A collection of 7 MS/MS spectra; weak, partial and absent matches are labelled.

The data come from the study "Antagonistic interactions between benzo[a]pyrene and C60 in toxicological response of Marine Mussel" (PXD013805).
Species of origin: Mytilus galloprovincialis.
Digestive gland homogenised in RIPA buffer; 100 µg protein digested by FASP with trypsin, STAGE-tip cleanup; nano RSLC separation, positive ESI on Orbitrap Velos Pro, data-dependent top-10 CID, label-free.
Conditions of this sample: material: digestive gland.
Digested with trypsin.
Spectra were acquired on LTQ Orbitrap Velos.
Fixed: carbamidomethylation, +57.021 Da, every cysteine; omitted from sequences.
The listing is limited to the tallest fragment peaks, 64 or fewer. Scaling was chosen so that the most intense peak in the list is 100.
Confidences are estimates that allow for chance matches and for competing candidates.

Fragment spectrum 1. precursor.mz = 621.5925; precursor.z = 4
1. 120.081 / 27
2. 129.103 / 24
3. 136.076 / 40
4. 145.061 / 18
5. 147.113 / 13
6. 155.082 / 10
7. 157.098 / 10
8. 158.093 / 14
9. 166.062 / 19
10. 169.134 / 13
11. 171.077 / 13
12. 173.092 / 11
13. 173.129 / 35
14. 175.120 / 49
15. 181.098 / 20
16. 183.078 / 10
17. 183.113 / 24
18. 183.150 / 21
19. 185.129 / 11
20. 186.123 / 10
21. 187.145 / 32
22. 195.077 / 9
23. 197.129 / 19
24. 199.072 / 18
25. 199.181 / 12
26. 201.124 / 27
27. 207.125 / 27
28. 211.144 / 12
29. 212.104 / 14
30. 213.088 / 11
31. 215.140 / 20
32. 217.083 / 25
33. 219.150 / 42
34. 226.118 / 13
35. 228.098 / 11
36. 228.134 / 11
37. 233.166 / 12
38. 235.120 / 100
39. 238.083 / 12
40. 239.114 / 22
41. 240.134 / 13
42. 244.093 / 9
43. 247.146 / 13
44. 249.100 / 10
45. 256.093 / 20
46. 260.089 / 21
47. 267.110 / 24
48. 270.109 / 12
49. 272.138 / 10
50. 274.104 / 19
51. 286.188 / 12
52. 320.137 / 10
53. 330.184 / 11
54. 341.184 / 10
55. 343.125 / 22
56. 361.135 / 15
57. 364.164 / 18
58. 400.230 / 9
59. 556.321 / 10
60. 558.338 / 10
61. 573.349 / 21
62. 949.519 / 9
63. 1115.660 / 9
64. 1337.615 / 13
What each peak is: 120.081 is imm F, 129.103 is y1-H2O, 147.113 is y1, 173.129 is a2, 183.113 is b2-H2O, 201.124 is b2, 240.134 is b3-H2O, 286.188 is y8³⁺, 400.230 is y3-NH3, 556.321 is y5-NH3, 558.338 is y11²⁺, 573.349 is y5, 1115.660 is y11
Top hit: ISGDTIFVTAPHEATSGIIGVNRK (0.60)

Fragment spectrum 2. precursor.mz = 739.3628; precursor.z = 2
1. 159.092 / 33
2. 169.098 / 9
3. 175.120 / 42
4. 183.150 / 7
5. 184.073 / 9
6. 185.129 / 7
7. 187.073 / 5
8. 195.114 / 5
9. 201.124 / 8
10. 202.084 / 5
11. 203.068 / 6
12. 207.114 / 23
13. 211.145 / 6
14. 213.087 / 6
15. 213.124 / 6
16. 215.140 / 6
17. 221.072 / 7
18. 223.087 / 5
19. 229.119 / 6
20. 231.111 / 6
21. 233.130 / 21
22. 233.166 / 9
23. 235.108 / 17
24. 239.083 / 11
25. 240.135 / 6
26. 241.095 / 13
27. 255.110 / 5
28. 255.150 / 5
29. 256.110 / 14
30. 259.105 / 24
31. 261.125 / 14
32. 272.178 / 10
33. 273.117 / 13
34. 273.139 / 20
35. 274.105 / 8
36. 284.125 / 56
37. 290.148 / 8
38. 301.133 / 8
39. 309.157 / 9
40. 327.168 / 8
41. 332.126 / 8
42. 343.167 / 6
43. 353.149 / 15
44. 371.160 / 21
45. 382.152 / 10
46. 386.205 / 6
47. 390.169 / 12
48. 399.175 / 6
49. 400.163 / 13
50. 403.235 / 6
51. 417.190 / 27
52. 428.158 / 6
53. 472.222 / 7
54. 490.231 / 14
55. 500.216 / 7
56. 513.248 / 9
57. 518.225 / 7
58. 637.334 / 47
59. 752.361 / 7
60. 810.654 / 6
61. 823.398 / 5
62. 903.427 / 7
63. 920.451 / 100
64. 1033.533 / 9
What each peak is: 159.092 is imm W, 175.120 is y1, 231.111 is a3, 241.095 is b3-H2O, 259.105 is b3, 274.105 is internal ADS, 284.125 is internal PAD, 290.148 is y2, 371.160 is internal PADS, 386.205 is y3-NH3, 403.235 is y3, 428.158 is b4-NH3, 518.225 is internal PADSF, 637.334 is y5, 752.361 is y6, 823.398 is y7, 903.427 is y8-NH3, 920.451 is y8, 1033.533 is y9
Top hit: GSNWIPADSFLDR (0.99)

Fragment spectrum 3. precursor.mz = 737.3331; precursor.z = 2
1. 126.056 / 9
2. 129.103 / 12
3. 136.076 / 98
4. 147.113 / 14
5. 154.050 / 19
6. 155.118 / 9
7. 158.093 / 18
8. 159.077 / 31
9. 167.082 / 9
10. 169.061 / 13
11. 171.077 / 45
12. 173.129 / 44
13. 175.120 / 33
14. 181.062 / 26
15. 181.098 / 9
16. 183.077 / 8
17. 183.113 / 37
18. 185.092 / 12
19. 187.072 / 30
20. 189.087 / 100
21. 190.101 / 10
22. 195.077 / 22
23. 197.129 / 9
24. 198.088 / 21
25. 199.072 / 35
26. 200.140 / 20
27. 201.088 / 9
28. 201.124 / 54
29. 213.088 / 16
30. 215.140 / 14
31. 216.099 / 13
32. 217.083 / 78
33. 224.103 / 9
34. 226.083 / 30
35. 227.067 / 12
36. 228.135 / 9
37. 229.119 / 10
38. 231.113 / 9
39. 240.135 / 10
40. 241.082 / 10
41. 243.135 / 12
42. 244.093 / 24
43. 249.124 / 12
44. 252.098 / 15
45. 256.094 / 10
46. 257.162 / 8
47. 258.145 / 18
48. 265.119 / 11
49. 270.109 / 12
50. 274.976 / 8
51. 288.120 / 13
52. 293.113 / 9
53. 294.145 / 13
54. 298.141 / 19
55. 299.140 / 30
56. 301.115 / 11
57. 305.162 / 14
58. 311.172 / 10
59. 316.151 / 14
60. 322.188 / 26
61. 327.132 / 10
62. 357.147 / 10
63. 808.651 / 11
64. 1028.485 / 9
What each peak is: 136.076 is imm Y, 158.093 is y1-NH3, 175.120 is y1, 189.087 is a2, 199.072 is b2-H2O, 217.083 is b2, 270.109 is internal ETG-H2O, 288.120 is internal ETG, 301.115 is internal GEN, 305.162 is y2-NH3, 322.188 is y2
Top hit: SEETGENLYEFR (0.90)

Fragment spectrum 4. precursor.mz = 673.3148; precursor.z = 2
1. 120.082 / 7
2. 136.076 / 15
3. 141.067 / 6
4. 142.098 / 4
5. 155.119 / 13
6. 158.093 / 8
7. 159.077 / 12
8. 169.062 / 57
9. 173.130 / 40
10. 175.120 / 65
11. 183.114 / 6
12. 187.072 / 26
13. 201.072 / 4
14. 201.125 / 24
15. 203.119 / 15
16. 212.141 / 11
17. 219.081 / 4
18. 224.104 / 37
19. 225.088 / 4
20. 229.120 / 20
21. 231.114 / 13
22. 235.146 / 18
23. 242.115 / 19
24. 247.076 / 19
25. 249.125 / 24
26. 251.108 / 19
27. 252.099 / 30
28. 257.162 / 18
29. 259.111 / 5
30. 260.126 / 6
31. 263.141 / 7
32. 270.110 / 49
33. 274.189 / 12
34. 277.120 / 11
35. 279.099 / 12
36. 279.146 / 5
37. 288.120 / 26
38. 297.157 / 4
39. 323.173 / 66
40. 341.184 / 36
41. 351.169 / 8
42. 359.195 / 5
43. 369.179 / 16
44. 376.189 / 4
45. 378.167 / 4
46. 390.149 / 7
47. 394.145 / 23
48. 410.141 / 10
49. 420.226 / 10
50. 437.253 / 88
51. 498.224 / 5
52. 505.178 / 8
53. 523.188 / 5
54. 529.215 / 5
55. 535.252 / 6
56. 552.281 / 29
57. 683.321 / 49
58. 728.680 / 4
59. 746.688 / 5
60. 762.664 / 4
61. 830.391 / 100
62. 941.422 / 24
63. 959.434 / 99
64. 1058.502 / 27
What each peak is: 120.082 is imm F, 136.076 is imm Y, 158.093 is y1-NH3, 159.077 is a2, 169.062 is b2-H2O, 173.130 is internal TV-CO, 175.120 is y1, 183.114 is internal TV-H2O, 187.072 is b2, 201.125 is internal TV, 219.081 is internal MD-CO, 229.120 is internal VE, 235.146 is internal YV-CO, 247.076 is internal MD, 249.125 is internal EF-CO, 257.162 is y2-NH3, 259.111 is internal EF-H2O, 260.126 is a3, 263.141 is internal YV, 270.110 is b3-H2O, 274.189 is y2, 277.120 is internal EF, 279.099 is internal DY, 288.120 is b3, 369.179 is b4-H2O, 376.189 is internal VEF, 378.167 is internal DYV, 394.145 is internal FMD, 410.141 is internal MDY, 420.226 is y3-NH3, 437.253 is y3, 498.224 is b5-H2O, 523.188 is internal EFMD, 535.252 is y4-NH3, 552.281 is y4, 683.321 is y5, 830.391 is y6, 941.422 is y7-H2O, 959.434 is y7, 1058.502 is y8
Top hit: EGTVEFMDYVR (0.99)

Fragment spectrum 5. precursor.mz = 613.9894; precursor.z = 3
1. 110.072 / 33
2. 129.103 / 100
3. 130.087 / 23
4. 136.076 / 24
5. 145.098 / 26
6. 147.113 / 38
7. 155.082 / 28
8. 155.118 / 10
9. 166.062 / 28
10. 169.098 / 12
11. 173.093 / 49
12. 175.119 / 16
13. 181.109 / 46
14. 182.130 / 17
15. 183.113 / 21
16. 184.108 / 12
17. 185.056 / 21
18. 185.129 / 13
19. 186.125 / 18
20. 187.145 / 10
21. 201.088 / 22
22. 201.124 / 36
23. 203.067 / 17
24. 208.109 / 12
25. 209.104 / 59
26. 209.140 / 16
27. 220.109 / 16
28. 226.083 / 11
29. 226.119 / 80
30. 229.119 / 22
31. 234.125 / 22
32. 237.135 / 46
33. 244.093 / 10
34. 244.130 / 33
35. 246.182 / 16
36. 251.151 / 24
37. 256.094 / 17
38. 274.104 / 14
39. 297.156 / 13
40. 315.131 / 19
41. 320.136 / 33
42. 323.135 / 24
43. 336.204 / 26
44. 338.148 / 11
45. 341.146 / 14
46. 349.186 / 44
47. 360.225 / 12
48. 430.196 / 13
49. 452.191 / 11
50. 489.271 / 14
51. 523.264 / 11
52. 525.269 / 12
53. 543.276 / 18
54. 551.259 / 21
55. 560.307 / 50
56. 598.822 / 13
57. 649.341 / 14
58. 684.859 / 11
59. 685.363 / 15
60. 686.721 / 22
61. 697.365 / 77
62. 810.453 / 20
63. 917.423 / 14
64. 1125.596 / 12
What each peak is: 110.072 is imm H, 129.103 is y1-H2O, 130.087 is y1-NH3, 147.113 is y1, 201.124 is a2, 226.119 is internal ATA-H2O, 229.119 is b2, 244.130 is internal ATA, 246.182 is y2, 256.094 is internal ASD-H2O, 274.104 is internal ASD, 315.131 is internal AEN, 320.136 is internal HAE-H2O, 338.148 is internal HAE, 349.186 is y6²⁺, 360.225 is y3, 430.196 is internal DDKA, 452.191 is internal HAEN, 489.271 is y4, 525.269 is b5-H2O, 543.276 is b5, 560.307 is y5, 598.822 is y11²⁺, 649.341 is y12²⁺, 684.859 is y13²⁺, 685.363 is y13²⁺+i, 697.365 is y6, 810.453 is y7, 917.423 is b9, 1125.596 is y10
Top hit: IDDKATASDLLHAENVK (0.99)

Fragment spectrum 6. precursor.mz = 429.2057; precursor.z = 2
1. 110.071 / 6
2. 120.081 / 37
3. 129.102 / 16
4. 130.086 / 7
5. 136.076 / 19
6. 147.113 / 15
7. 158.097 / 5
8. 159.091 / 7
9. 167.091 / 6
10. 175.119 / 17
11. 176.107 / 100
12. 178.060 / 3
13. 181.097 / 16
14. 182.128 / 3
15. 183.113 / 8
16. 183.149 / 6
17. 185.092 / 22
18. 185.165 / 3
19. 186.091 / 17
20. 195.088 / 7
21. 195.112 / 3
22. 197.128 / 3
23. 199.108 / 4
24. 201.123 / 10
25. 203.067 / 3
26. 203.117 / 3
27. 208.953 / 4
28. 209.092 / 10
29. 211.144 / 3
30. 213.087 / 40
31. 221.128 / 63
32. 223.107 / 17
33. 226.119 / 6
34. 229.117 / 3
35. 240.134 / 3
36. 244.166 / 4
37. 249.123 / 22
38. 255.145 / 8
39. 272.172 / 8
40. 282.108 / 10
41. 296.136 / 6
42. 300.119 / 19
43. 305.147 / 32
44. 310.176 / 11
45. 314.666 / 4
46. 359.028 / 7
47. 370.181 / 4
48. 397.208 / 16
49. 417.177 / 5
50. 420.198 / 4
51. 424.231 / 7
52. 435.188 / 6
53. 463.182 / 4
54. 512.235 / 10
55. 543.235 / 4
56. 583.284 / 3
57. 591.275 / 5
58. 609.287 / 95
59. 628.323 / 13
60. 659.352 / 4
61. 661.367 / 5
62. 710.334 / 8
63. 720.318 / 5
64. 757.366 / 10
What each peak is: 120.081 is imm F, 129.102 is y1-H2O, 130.086 is y1-NH3, 136.076 is imm Y, 147.113 is y1, 181.097 is internal TP-H2O, 185.092 is internal PD-CO, 199.108 is internal TP, 203.067 is internal DS, 213.087 is internal PD, 221.128 is a2, 249.123 is b2, 282.108 is internal PDS-H2O, 300.119 is internal PDS, 305.147 is y5²⁺, 310.176 is y2, 397.208 is y3, 420.198 is p-H2O²⁺, 463.182 is internal PDSY, 512.235 is y4, 591.275 is y5-H2O, 609.287 is y5, 710.334 is y6
Top hit: FTPDSYK (0.99)

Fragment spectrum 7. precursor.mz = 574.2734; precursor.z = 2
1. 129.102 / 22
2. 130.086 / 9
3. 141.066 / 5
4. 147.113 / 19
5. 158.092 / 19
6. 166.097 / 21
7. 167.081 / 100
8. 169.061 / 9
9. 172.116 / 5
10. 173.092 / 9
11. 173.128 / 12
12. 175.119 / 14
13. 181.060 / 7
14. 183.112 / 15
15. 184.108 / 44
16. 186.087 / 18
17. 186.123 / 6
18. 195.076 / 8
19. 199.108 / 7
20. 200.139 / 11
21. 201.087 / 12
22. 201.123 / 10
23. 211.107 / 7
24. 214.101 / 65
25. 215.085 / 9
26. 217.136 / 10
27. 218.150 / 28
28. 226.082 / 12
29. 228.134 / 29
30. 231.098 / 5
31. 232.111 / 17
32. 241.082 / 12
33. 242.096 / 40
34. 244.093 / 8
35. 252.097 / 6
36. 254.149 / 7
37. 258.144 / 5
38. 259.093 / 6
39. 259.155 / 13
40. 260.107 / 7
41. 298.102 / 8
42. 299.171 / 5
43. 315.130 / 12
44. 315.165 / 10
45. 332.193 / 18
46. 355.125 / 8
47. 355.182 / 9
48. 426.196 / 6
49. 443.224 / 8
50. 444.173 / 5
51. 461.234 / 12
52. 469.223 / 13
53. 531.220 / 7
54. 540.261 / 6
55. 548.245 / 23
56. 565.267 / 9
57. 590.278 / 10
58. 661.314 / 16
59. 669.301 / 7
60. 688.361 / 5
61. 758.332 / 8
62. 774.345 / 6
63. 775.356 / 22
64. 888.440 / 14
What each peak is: 129.102 is y1-H2O, 130.086 is y1-NH3, 147.113 is y1, 200.139 is y2-H2O, 201.123 is y2-NH3, 218.150 is y2, 232.111 is a2, 242.096 is b2-H2O, 260.107 is b2, 299.171 is internal LNA, 315.130 is internal NAE, 315.165 is y3-NH3, 332.193 is y3, 355.182 is b3-H2O, 443.224 is y4-H2O, 444.173 is internal NAEE, 461.234 is y4, 469.223 is b4-H2O, 540.261 is b5-H2O, 565.267 is p-H2O²⁺, 590.278 is y5, 661.314 is y6, 669.301 is b6-H2O, 758.332 is y7-NH3, 775.356 is y7, 888.440 is y8
Top hit: QMLNAEENAK (0.99)